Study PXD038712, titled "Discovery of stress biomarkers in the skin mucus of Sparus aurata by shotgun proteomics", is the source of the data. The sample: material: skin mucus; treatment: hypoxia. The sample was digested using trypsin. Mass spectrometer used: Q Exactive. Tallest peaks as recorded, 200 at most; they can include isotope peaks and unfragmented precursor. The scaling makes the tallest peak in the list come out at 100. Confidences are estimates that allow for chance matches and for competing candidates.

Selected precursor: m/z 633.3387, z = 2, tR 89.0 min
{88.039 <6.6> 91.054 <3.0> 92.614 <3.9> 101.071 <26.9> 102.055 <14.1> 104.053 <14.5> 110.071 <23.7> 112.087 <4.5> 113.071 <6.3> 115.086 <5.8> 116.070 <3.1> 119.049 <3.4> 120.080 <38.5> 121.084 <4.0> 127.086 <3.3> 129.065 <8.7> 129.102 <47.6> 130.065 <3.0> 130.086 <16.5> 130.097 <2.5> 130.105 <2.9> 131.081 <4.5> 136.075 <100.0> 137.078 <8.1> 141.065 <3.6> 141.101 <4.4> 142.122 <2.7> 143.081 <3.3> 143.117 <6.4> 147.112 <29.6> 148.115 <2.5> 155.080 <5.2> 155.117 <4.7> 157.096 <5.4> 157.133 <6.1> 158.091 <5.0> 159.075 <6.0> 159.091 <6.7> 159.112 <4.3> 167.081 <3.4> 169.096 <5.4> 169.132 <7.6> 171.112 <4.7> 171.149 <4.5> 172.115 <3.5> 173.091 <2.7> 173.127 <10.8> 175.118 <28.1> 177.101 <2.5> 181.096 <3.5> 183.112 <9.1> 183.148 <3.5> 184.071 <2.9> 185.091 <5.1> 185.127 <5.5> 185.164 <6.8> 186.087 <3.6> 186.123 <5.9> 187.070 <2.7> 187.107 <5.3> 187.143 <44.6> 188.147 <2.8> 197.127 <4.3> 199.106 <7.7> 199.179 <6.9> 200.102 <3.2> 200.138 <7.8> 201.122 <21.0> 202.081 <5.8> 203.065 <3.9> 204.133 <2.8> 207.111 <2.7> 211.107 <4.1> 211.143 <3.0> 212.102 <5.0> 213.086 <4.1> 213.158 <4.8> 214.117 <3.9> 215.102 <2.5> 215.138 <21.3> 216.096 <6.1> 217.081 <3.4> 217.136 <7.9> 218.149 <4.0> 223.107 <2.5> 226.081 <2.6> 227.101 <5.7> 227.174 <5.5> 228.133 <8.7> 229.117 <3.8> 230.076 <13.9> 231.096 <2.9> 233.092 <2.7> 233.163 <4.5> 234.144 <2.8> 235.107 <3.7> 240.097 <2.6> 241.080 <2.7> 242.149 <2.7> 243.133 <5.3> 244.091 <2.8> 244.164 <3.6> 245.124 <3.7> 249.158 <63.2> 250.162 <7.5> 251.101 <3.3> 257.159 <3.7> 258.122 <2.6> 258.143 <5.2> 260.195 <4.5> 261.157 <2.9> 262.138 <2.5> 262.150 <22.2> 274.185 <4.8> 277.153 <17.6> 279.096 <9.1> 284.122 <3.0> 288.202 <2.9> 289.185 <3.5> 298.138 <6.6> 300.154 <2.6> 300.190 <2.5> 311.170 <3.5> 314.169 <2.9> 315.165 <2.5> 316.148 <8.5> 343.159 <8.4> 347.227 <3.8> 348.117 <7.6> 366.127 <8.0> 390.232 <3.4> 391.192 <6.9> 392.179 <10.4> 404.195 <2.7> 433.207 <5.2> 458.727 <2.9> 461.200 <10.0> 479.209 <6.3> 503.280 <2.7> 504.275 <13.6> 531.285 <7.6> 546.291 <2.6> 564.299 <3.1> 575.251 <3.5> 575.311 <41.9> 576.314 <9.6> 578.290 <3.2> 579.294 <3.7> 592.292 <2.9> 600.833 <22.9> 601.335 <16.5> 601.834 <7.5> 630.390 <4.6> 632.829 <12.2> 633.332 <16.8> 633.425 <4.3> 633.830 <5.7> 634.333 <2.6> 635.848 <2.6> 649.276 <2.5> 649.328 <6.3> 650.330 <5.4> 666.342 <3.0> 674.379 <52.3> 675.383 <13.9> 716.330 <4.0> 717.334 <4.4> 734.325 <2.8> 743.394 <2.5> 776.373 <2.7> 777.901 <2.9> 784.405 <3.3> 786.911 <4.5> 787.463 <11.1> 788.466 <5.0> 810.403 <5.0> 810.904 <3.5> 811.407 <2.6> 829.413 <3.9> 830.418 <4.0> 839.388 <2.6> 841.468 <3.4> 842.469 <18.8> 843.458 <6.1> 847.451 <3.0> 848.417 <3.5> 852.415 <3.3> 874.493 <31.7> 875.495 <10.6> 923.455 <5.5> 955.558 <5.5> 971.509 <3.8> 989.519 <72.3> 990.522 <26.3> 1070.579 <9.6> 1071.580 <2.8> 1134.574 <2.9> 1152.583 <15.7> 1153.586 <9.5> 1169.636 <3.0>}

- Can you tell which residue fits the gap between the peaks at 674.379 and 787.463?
  That is a gap of 113.084, so it matches leucine or isoleucine (L/I) (residue mass 113.084).

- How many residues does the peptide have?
  The peptide has 11 residues.

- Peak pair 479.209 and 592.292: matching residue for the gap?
  The gap is 113.083, which matches leucine or isoleucine (L/I), residue mass 113.084.

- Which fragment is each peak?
  Imm-Y 136.075
y9 989.519
a2 249.158
y6 674.379
y5 575.311
y8 874.493
y1 175.118
y9 iso1 990.522
y2 262.150
IE-CO internal 215.138
SL internal 201.122
b2 277.153
precursor++ 633.332
y10 1152.583
Imm-E 102.055
y6 iso1 675.383
y4 504.275
y7 787.463
SL-CO internal 173.127
y8 iso1 875.495
b3 392.179
b4-H2O 461.200
y5 iso1 576.314
y10 iso1 1153.586
SL-H2O internal 183.112
YD internal 279.096
DSL internal 316.148
Imm-Y iso1 137.078
YDS internal 366.127
YDS-H2O internal 348.117
a2 iso1 250.162
y3 391.192
LV-CO internal 185.164
Imm-D 88.039
DSL-H2O internal 298.138
VA-CO internal 143.117
b4 479.209
AI-CO internal 157.133
precursor++ iso1 633.830
AI internal 185.127
IE internal 243.133
y1-NH3 158.091
y7 iso1 788.466
LV internal 213.158
VA internal 171.112
Imm-R-NH3 112.087
DS internal 203.065
y9-H2O 971.509
y2-NH3 245.124
ES internal 217.081
YD-CO internal 251.101
a5 564.299
y10-H2O 1134.574
b5 592.292
AIE internal 314.169
precursor++ iso2 634.333
SLV internal 300.190

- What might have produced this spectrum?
  IYDSLVAIESR (confidence 0.99)